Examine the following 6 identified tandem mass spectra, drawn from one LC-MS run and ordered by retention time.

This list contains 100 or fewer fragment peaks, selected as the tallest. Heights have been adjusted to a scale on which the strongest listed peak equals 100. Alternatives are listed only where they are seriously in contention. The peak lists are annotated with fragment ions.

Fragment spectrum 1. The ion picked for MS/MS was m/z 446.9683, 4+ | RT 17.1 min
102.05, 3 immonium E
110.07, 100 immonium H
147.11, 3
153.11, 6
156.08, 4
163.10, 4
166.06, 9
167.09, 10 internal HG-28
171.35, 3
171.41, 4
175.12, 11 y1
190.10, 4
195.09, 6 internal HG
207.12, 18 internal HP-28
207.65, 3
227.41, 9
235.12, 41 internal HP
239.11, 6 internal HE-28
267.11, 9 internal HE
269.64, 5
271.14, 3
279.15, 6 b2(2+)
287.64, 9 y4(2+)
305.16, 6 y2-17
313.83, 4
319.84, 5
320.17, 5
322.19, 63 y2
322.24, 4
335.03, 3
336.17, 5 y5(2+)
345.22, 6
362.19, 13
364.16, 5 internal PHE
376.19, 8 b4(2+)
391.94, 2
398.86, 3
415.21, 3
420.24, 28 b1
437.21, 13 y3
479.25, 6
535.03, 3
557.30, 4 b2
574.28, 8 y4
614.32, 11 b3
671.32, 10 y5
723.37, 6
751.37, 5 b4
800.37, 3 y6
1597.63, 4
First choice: (+304.21)-DHGHPHEPHN(+0.98)FR [0.99]
Mass error: -0.3 ppm
Backbone bonds with an ion: 10 of 11
Stretches of unproven order: P5-H6

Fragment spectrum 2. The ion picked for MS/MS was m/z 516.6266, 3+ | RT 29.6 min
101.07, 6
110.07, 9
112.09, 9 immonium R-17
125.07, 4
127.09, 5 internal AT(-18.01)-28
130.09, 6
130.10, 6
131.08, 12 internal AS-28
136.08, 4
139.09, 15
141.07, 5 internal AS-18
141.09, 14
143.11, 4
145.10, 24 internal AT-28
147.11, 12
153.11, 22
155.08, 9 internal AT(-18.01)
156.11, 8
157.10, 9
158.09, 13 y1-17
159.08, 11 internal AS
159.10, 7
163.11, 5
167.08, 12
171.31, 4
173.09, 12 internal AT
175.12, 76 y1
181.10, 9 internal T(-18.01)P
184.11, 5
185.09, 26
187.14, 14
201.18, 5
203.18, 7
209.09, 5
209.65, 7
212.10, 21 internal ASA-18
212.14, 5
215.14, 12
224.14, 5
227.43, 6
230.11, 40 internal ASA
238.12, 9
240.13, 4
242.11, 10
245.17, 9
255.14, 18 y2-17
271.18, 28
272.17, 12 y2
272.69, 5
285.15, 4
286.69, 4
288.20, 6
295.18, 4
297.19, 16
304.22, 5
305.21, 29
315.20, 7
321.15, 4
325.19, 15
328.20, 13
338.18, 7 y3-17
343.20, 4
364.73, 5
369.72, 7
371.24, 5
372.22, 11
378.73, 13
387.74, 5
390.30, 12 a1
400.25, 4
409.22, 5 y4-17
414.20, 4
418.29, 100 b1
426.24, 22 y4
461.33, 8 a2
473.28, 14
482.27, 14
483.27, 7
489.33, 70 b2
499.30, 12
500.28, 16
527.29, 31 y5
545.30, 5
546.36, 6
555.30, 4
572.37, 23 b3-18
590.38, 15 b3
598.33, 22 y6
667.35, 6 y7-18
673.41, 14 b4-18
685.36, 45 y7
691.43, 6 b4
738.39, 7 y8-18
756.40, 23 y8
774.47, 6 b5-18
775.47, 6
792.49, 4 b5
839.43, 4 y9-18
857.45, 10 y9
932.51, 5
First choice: (+304.21)-IATTTASATAT(-18.01)PR [0.90]
Mass error: -2.7 ppm
Backbone bonds with an ion: 11 of 12
Stretches of unproven order: A10-T11

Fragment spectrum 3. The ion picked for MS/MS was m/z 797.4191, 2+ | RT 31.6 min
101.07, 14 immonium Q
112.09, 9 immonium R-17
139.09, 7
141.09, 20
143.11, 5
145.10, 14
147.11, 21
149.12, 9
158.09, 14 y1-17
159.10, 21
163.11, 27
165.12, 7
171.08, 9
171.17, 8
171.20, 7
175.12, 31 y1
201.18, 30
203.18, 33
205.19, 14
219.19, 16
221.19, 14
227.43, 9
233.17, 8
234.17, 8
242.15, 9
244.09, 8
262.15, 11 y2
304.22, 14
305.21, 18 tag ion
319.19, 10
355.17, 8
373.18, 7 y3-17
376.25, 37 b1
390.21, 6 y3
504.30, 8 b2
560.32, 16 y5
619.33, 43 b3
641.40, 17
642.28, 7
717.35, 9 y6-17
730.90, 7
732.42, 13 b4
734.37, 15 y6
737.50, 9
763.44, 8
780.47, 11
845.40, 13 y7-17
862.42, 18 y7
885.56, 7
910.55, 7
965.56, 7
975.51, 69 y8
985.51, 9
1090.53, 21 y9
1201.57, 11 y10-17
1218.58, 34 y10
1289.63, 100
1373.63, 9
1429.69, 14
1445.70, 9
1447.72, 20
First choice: (+304.21)-AQDIQC(+71.04)GLQSR [0.90]
Mass error: -0.7 ppm
Backbone bonds with an ion: 9 of 10
Stretches of unproven order: G7-L8

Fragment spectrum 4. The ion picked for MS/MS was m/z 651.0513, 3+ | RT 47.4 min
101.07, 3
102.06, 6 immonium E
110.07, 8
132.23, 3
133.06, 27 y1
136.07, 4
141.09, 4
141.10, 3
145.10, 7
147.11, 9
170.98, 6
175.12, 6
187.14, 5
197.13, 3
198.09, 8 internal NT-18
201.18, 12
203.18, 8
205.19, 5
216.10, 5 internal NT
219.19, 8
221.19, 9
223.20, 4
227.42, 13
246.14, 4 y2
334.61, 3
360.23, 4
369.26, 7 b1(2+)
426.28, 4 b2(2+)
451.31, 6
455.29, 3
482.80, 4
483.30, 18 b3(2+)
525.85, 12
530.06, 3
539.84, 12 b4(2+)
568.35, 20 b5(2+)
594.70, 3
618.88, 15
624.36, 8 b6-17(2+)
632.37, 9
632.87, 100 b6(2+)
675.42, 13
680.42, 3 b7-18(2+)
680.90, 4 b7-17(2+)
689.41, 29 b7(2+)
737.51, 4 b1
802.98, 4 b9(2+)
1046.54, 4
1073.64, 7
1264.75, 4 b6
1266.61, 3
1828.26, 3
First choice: (+304.21)-K(+304.21)NNLGELINTLN [0.99]
Mass error: -2.0 ppm
Backbone bonds with an ion: 10 of 11
Stretches of unproven order: I8-N9

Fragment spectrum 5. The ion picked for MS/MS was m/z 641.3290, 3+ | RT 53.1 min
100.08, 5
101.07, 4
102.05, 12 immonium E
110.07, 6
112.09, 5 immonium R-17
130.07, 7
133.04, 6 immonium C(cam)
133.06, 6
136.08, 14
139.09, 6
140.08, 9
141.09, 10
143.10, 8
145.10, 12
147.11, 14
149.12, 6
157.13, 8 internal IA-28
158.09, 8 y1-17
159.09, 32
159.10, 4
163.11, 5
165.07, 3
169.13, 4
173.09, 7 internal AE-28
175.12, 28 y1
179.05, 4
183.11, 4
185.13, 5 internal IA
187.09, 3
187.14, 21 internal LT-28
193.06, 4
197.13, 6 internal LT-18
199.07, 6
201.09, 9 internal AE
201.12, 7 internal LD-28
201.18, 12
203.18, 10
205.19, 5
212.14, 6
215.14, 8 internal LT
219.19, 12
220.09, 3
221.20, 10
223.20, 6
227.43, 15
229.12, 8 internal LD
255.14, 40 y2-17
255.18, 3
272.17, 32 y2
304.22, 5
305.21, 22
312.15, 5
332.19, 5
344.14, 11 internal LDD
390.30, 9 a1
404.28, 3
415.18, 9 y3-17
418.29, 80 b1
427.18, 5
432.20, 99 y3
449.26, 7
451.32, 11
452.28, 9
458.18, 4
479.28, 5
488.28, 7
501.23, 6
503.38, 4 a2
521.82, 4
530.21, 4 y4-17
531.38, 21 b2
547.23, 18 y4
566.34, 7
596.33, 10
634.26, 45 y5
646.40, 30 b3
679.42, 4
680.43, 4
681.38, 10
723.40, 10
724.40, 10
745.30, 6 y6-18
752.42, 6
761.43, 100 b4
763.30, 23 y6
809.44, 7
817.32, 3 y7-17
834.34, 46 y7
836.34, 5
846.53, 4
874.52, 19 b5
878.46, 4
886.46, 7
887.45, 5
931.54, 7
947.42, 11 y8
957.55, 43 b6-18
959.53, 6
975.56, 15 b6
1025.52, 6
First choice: (+304.21)-ILDDLTIAESN(+0.98)C(+57.02)PR [0.99]
Mass error: -6.1 ppm
Backbone bonds with an ion: 13 of 13
Stretches of unproven order: none

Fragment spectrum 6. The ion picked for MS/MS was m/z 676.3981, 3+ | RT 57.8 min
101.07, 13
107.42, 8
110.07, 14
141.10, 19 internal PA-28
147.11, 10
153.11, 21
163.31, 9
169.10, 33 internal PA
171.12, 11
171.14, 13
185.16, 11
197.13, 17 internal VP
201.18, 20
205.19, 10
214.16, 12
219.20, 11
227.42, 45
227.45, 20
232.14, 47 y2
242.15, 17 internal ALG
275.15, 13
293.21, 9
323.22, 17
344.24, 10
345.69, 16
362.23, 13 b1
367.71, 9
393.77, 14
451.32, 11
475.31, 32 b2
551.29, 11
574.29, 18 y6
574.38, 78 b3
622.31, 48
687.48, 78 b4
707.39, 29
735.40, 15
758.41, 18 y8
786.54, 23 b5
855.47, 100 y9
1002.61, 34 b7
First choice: (+304.21)-GLVLVTDAVPALGLGN(+0.98)GR [0.98]
Mass error: -0.2 ppm
Backbone bonds with an ion: 10 of 17
Stretches of unproven order: T6-D7, A8-V9, A11-L12, G13-N16, G17-R18

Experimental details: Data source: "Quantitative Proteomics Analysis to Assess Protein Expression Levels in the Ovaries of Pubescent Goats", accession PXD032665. Origin (species): Capra hircus. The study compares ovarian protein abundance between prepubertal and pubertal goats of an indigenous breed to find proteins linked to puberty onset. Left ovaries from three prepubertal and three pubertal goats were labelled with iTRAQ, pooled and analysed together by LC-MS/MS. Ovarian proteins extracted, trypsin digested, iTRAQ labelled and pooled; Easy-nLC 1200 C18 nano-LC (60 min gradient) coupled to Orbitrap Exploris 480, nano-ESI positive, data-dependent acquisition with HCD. Enzymatic digestion was performed using trypsin.